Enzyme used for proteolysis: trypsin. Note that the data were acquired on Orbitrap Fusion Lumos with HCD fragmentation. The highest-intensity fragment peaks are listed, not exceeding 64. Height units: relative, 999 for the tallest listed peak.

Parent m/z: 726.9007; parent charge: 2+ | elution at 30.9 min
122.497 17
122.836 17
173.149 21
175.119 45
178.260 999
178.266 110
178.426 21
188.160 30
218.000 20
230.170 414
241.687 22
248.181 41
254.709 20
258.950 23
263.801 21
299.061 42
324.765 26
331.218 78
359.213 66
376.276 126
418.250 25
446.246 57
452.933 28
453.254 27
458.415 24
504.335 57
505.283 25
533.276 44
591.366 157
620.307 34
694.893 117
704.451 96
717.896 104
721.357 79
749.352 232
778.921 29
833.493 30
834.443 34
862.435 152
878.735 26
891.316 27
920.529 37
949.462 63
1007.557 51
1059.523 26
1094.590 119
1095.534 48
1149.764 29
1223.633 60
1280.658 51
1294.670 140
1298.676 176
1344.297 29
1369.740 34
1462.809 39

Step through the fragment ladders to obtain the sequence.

A neutral mass of 1451.787 Da follows from the precursor at m/z 726.9007 with charge 2+.

y ladder from the C-terminus, baseline water + proton = 19.018:
y1 376.276: +357.258 = K(+229.16)
y2 504.335: +128.059 = Q
y3 591.366: +87.031 = S
y4 704.451: +113.085 = L/I
y5 833.493: +129.042 = E
y6 920.529: +87.036 = S
y7 1007.557: +87.028 = S
y8 1094.590: +87.033 = S
Intact peptide (MH+) less the final y ion: 358.20 = E with the terminal +229.16

The b ions, taken from the N-terminus, build up from a proton (1.007):
b1 359.213: +358.206 = E with the terminal +229.16
b2 446.246: +87.033 = S
b3 533.276: +87.030 = S
b4 620.307: +87.031 = S
b5 749.352: +129.045 = E
b6 862.435: +113.083 = L/I
b7 949.462: +87.027 = S
(MH+ - H2O) less the final b ion: 485.32 = maybe K(+229.16) + Q; order not shown

Sequence matched: (tmt)-ESSSEISQK(tmt) (theoretical mass 1451.787 Da). Note that the steps do not separate L from I.

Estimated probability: 99%
Peaks accounted for:
- intact tag, 230.170
- a1, 331.218
- b1, 359.213
- y1, 376.276
- a2, 418.250
- b2, 446.246
- y2, 504.335
- a3, 505.283
- b3, 533.276
- y3, 591.366
- b4, 620.307
- y4, 704.451
- precursor-H2O^2+, 717.896
- a5, 721.357
- b5, 749.352
- y5, 833.493
- a6, 834.443
- b6, 862.435
- y6, 920.529
- b7, 949.462
- y7, 1007.557
- b8-H2O, 1059.523
- y8, 1094.590